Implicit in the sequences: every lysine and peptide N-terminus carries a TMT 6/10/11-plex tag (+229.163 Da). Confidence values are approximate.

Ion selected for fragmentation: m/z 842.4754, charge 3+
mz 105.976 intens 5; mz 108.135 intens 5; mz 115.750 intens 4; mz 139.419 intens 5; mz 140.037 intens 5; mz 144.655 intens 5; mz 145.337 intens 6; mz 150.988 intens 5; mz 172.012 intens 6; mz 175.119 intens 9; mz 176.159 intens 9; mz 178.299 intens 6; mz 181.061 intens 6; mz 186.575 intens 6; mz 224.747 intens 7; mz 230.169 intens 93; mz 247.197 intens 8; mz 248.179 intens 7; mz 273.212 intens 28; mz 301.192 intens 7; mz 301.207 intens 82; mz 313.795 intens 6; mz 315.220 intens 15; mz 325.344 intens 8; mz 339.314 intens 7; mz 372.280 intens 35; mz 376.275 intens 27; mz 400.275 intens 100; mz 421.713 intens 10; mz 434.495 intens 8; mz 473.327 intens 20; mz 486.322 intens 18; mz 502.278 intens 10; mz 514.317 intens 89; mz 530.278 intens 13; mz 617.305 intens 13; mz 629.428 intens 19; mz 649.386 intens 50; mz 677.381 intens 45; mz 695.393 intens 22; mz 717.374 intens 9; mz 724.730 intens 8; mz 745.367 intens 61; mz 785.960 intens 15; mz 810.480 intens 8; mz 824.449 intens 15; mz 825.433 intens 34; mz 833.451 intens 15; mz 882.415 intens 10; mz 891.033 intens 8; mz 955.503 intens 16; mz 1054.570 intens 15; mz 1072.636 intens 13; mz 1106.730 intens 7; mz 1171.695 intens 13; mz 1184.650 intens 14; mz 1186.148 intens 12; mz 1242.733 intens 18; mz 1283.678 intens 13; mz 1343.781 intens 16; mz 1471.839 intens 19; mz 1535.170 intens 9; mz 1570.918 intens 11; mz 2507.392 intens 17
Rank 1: NGESQPLVQTAVTNIDRPK (secure, 99%)
Chemical formula: C103[13C]8H187N29[15N]2O35; Theoretical neutral mass: 2524.4015 Da; Share of listed intensity explained: 36%; Precursor neutral mass: 2524.404 Da
Annotation: 230.169 -> tag ion, 315.220 -> y(3)^2, 376.275 -> y(1), 473.327 -> y(2), 502.278 -> a(3), 530.278 -> b(3), 617.305 -> b(4), 629.428 -> y(3), 717.374 -> a(5), 745.367 -> b(5), 785.960 -> y(12)^2, 891.033 -> y(14)^2, 955.503 -> b(7), 1054.570 -> b(8), 1072.636 -> y(7), 1171.695 -> y(8), 1242.733 -> y(9), 1283.678 -> b(10), 1343.781 -> y(10), 1471.839 -> y(11), 1570.918 -> y(12)

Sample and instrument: In terms of species, the sample is from Canis lupus familiaris. Sample conditions: strain: MDCK-II. Digested with trypsin. MS used: Orbitrap Fusion Lumos.